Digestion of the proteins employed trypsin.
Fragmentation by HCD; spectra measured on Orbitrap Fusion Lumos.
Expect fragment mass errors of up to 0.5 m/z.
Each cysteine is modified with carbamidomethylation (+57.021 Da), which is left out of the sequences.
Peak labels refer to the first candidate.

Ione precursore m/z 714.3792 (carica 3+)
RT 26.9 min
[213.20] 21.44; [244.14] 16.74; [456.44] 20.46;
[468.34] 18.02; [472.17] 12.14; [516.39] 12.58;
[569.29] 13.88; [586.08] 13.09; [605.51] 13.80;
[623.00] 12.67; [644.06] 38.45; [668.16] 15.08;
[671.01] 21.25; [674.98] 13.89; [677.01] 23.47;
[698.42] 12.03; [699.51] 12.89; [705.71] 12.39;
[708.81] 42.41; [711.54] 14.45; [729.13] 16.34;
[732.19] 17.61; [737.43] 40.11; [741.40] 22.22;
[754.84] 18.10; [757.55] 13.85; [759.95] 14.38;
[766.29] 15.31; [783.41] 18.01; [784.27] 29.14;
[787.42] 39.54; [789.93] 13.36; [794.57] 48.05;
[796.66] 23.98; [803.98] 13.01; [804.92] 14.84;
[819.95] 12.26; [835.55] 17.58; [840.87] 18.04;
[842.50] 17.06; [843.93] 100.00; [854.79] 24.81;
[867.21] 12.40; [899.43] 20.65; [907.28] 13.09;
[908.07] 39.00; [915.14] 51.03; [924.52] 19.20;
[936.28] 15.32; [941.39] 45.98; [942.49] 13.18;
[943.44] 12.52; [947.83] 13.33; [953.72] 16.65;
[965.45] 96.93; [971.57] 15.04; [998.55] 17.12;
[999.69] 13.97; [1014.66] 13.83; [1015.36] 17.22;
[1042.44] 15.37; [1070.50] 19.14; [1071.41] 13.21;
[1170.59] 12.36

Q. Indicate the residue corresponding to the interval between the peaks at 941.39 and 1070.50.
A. The difference is 129.11, which corresponds to glutamate (E), residue mass 129.04.

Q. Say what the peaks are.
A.
- b2, 213.20
- b4, 456.44
- b5, 569.29
- y15^3+, 605.51
- y16^3+ or b11^2+, 644.06
- y17^3+, 677.01
- precursor-H2O^3+, 708.81
- y12^2+, 737.43
- y6, 783.41
- b7, 796.66
- y8, 941.39
- y8 13C, 942.49
- y16^2+, 965.45
- y17^2+, 1014.66
- y9, 1070.50
- y9 13C, 1071.41

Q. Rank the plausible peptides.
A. IVDKLVQQFESASTRYEK (prob. 0.99)

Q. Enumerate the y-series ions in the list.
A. y6, y8, y9, y12, y15, y16 and y17.